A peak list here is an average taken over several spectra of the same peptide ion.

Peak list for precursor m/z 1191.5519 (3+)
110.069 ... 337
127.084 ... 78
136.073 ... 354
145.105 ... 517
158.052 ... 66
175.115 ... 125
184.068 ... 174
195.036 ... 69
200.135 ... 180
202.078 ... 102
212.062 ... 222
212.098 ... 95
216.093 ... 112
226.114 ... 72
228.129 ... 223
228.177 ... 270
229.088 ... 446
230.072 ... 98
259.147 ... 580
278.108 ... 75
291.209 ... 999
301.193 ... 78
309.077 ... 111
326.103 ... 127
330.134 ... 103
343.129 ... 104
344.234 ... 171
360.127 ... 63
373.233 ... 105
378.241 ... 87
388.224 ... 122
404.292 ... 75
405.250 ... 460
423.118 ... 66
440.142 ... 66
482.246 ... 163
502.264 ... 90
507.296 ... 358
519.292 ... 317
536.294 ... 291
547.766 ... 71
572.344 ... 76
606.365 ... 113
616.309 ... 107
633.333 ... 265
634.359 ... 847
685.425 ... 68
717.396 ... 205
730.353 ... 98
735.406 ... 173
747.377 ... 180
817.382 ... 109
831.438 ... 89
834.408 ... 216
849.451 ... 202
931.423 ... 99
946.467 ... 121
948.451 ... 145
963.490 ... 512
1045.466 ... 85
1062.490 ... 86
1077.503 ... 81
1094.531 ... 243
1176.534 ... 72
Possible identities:
* [+144.1021]-NIYVTNNMINLYNNNNDNNNNNSNNNNK[+144.1021] 0.99
Modified residues: an iTRAQ 4-plex tag on the N-terminus and an iTRAQ 4-plex tag on K28 | Chemical formula: C139[13C]6H226N48[15N]2O54S | Theoretical neutral mass: 3571.6338 Da | Residues whose order the peaks leave open: I2-V4, I9-N19
Ions assigned: 136.073 (imm Y), 145.105 (intact tag), 184.068 (internal NS-H2O), 200.135 (internal IN-CO), 202.078 (internal NS), 216.093 (internal TN), 228.129 (internal IN), 229.088 (internal NN), 230.072 (internal ND), 259.147 (b1), 278.108 (internal YN), 291.209 (y1), 330.134 (internal TNN), 343.129 (internal NNN), 344.234 (a2), 360.127 (internal NNM), 388.224 (y2-NH3), 405.250 (y2), 502.264 (y3-NH3), 507.296 (a3), 519.292 (y3), 606.365 (a4), 616.309 (y4-NH3), 633.333 (y4), 634.359 (b4), 717.396 (b5-H2O), 730.353 (y5-NH3), 735.406 (b5), 747.377 (y5), 817.382 (y6-NH3), 831.438 (b6-H2O), 834.408 (y6), 849.451 (b6), 946.467 (b7-NH3), 948.451 (y7), 963.490 (b7), 1045.466 (y8-NH3), 1062.490 (y8), 1077.503 (b8-NH3), 1094.531 (b8), 1176.534 (y9)

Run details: Source species: Plasmodium falciparum. The data were collected using HCD fragmentation.